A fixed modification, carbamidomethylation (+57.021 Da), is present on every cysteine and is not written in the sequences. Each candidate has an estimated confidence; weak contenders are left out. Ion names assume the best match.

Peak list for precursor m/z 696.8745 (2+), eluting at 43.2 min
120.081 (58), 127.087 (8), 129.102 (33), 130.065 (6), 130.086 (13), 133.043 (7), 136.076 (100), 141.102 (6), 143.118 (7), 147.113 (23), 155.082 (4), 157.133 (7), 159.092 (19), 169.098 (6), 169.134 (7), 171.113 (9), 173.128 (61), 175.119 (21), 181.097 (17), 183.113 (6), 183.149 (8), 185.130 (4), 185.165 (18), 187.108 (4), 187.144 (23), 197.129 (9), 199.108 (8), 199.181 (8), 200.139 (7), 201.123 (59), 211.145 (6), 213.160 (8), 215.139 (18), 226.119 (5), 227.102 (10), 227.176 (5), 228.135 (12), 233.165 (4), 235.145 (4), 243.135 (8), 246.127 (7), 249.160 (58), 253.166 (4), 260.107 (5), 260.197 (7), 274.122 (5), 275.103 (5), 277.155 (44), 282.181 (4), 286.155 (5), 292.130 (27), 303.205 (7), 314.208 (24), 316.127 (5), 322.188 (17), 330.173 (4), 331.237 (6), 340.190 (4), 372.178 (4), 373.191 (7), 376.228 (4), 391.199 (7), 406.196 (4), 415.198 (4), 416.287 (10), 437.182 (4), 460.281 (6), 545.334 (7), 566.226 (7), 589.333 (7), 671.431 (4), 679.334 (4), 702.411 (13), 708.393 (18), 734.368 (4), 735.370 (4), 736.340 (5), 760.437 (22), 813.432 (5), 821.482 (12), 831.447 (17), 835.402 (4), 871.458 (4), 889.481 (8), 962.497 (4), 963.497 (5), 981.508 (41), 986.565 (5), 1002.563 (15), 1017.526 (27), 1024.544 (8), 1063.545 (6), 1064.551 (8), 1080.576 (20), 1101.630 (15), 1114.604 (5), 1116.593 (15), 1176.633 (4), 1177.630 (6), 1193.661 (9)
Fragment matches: 136.076 [imm. Y] | 249.160 [a(2)] | 277.155 [b(2)] | 129.102 [y(1)-H2O] | 1017.526 [y(8)] | 314.208 [y(3)-NH3] | 147.113 [y(1)] | 159.092 [imm. W] | 831.447 [y(7)] | 1116.593 [y(9)] | 702.411 [y(6)] | 130.086 [y(1)-NH3] | 260.197 [y(2)] | 460.281 [y(4)] | 331.237 [y(3)] | 286.155 [y(5)-H2O++] | 813.432 [y(7)-H2O] | 415.198 [VWE internal] | 372.178 [ELE internal] | 376.228 [b(3)]
Assignment: LYVWELEEALK
Conf.: near certain
Chemical formula: C67H101N13O19
Calculated mass: 1391.7337 Da
Precursor mass error: +0.6 ppm
Explained intensity: 34%
Measured neutral mass: 1391.734 Da
Order not fixed by the main ion series: L1-Y2, L6-E7
Likely interfering peptide: SLLVCIYELGVK (2+), giving 201.123 [b(2)] | 303.205 [y(3)] | 416.287 [y(4)] | 708.393 [y(6)] | 821.482 [y(7)] | 981.508 [y(8)] | 1080.576 [y(9)] | 1193.661 [y(10)]

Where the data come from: Enzymatic digestion was performed using trypsin. MS/MS on Q Exactive HF, fragmentation by HCD.